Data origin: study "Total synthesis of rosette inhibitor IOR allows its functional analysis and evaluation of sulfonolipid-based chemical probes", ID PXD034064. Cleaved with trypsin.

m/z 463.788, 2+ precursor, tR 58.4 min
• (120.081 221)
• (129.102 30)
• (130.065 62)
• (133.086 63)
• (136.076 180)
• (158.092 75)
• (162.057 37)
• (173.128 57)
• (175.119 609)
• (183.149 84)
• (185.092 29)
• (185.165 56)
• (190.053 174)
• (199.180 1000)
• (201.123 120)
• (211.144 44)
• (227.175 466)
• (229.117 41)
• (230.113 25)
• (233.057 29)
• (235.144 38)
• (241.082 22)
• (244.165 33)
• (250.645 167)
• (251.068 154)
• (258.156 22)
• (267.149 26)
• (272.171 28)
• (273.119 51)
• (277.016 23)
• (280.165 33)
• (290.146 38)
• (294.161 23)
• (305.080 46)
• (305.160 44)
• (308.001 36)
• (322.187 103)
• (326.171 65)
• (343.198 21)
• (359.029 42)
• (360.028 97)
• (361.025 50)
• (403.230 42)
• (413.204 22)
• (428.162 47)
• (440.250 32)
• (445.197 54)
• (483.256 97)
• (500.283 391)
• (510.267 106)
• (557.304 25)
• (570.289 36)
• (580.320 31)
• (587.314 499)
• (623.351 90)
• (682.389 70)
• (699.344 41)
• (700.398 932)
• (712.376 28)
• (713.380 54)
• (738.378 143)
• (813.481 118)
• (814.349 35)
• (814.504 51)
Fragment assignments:
m/z 175.119: y1+
m/z 290.146: y2+
m/z 403.230: y3+
m/z 500.283: y4+
m/z 250.645: y4++
m/z 587.314: y5+
m/z 294.161: y5++
m/z 700.398: y6+
m/z 813.481: y7+
m/z 227.175: b2+
m/z 158.092: y1-NH3+
m/z 273.119: y2-NH3+
m/z 483.256: y4-NH3+
m/z 570.289: y5-NH3+
m/z 682.389: y6-H2O+
m/z 199.180: a2+
m/z 173.128: int LS-CO
m/z 183.149: int PI-CO
m/z 185.092: int SP
m/z 201.123: int LS
m/z 211.144: int PI
m/z 229.117: int ID
m/z 326.171: int PID
m/z 413.204: int SPID
Assignment: LLLSPIDR
Estimated probability: 0.99
Next best: none close
PTMs: none; Molecular formula: C42H75N11O12; Explained intensity: 68%; Protein's organism: Salpingoeca rosetta